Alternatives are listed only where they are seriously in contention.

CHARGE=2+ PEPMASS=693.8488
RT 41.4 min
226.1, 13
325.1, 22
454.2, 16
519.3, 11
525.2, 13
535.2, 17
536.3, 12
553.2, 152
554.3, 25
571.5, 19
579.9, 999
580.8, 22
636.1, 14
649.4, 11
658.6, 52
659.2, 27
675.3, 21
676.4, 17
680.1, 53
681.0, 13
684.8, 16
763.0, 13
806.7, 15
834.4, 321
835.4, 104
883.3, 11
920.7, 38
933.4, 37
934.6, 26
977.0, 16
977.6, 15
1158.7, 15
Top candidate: DLPQVPAFQDEK
Match confidence: 0.90
Molecular formula: C62H95N15O21 | Calculated mass: 1385.6827 Da | Error: +0.3 ppm | Matched intensity: 77% | Cleavages seen: 3 of 11 | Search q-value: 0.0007 | Protein match: Putative lipoprotein YvcA (yvcA, O06965) | Stretches of unproven order: D1-L2, P3-Q4, P6-K12
Peak identities: y7 = 834.4, y8 +V = 933.4, y10^2 +PQ = 579.9, b4 = 454.2, b5 +V = 553.2, b5 13C = 554.3, y7 13C = 835.4

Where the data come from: Species sampled: Bacillus subtilis subsp. subtilis str. 168. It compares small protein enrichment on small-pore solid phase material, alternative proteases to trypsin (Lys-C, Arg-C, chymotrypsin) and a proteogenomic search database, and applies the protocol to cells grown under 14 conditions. Recorded for this sample: strain: 168 trp+; material: cells (intracellular proteins); extract: Lys-C digest; method: LTQ Orbitrap Elite, CID. Protease for the digest: trypsin. Fragmentation mode: CID. The fragment scans are low resolution (about ±0.5 m/z).